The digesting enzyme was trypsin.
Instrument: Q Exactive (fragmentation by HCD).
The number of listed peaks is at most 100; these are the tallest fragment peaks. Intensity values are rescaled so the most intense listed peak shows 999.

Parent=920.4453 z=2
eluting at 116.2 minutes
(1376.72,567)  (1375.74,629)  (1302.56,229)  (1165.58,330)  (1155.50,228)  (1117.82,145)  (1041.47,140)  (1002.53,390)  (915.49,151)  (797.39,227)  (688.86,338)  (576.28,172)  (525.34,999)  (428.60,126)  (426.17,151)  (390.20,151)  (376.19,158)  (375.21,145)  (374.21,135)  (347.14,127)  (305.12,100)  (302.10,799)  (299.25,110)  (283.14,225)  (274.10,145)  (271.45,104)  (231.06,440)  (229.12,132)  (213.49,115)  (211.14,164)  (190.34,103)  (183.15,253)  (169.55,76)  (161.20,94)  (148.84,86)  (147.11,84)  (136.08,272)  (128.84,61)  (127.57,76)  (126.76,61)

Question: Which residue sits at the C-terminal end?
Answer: Lysine [K].

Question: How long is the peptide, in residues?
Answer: It has 16 residues.

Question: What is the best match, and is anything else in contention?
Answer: DDAYPLYSDFQPPALK
Match probability: 99%
Other candidates: none found

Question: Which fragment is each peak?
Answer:
136.08	Imm-Y
147.11	y1
183.15	internal-PL-CO
211.14	internal-PL
231.06	b2
274.10	a3
302.10	b3
374.21	internal-YPL
525.34	y5
915.49	y8
1002.53	y9
1165.58	y10